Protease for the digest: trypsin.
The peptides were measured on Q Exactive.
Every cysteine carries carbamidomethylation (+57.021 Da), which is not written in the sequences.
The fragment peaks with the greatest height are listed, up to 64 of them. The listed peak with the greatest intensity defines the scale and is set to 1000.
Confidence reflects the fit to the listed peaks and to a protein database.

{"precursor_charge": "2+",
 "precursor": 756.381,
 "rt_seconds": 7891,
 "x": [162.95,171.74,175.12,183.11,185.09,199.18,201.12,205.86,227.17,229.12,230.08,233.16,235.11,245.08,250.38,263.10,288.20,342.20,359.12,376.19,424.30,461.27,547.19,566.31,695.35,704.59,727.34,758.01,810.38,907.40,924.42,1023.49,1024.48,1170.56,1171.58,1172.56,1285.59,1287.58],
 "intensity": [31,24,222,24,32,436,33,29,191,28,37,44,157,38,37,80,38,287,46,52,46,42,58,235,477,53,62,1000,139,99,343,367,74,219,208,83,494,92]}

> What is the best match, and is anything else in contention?
LLDFVNDEMFIR, probability 0.99

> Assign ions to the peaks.
1285.59 y_10 | 695.35 y_5 | 199.18 a_2 | 1023.49 y_8 | 924.42 y_7 | 342.20 b_3 | 566.31 y_4 | 175.12 y_1 | 1170.56 y_9 | 227.17 b_2 | 235.11 internal DF-CO | 810.38 y_6 | 907.40 y_7-NH3 | 263.10 internal DF | 376.19 internal LDF | 288.20 y_2 | 245.08 internal DE | 230.08 internal ND | 201.12 internal LD-CO | 229.12 internal LD